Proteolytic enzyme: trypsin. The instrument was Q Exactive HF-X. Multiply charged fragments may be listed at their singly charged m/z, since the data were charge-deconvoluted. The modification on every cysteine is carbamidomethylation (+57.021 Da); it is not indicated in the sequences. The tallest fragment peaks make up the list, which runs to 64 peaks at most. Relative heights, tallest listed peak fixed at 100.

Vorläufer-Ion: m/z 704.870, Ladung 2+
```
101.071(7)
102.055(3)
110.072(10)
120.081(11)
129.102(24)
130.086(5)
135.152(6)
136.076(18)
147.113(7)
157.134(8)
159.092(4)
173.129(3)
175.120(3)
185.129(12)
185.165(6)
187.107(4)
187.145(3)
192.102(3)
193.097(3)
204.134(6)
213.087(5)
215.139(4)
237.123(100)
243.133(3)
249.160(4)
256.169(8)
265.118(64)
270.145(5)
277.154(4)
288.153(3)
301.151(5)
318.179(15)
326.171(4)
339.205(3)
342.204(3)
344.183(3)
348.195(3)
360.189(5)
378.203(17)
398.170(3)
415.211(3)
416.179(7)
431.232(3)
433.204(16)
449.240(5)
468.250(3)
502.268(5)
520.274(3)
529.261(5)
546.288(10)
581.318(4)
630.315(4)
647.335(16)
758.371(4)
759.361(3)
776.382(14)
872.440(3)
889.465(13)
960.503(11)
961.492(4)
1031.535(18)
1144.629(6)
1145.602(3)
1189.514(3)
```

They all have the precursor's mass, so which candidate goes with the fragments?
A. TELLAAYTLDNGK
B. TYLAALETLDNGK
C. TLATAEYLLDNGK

B, namely TYLAALETLDNGK. In terms of matched b and y ions, the counts are 7 for A, 15 for B and 6 for C.

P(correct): 0.99
Matched peaks: 102.055 E immonium, 129.102 y1-H2O, 130.086 y1-NH3, 136.076 Y immonium, 147.113 y1, 157.134 internal-LA-CO, 185.129 internal-LA, 187.107 y2-NH3, 187.145 internal-TL-CO, 204.134 y2, 215.139 internal-TL, 237.123 a2, 243.133 internal-LE, 249.160 internal-YL-CO, 265.118 b2, 277.154 internal-YL, 301.151 y3-NH3, 318.179 y3, 326.171 internal-LET-H2O, 344.183 internal-LET, 348.195 internal-YLA, 360.189 b3-H2O, 378.203 b3, 416.179 y4-NH3, 431.232 b4-H2O, 433.204 y4, 449.240 b4, 502.268 b5-H2O, 520.274 b5, 529.261 y5-NH3, 546.288 y5, 630.315 y6-NH3, 647.335 y6, 758.371 y7-H2O, 759.361 y7-NH3, 776.382 y7, 872.440 y8-NH3, 889.465 y8, 960.503 y9, 1031.535 y10, 1144.629 y11